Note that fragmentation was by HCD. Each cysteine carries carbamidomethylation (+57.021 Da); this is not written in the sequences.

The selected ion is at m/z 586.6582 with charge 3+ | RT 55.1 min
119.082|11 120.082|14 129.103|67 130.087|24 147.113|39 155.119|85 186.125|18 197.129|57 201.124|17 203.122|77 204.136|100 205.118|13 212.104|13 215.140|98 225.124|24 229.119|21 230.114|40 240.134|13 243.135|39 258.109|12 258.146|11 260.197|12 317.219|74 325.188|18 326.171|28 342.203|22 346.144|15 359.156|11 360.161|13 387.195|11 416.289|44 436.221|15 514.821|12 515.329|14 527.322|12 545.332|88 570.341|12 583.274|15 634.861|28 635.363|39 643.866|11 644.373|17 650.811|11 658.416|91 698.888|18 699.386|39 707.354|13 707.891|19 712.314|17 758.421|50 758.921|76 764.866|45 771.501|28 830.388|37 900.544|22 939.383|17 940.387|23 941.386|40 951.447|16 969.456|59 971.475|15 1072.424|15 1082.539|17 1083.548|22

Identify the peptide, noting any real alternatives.
ELTQEEKELLEVIGK
Assignment confidence: confident

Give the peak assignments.
y1 +K: 147.113
y2 +G: 204.136
y3 +I: 317.219
y4 +V: 416.289
y5 +E: 545.332
y6 +L: 658.416
y7 +L: 771.501
y8 +E: 900.544
y9²⁺ +K: 514.821
y11²⁺ +EE: 643.866
y12²⁺ +Q: 707.891
y13²⁺ +T: 758.421
b2 +EL: 243.135
y1-H2O: 129.103
y1-NH3: 130.087
y2-H2O: 186.125
y5-H2O: 527.322
y10-H2O²⁺: 570.341
y11-H2O²⁺: 634.861
y12-H2O²⁺: 698.888
y12-NH3²⁺: 699.386
b2-H2O: 225.124
b3-H2O: 326.171
b5-H2O: 583.274
b6-H2O: 712.314
b8-H2O: 969.456
b9-H2O: 1082.539
a2: 215.140
int(EV-CO): 201.124
int(TQ-H2O): 212.104
int(EV): 229.119
int(TQ): 230.114
int(EK-H2O): 240.134
int(QE): 258.109
int(EK): 258.146
int(LEV): 342.203
int(TQE): 359.156
y11-H2O²⁺ M+1: 635.363
y11²⁺ M+1: 644.373
y13²⁺ M+1: 758.921
b9-H2O M+1: 1083.548

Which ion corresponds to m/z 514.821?
m/z 514.821 is y9²⁺: the last 9 residues (KELLEVIGK), charge 2+.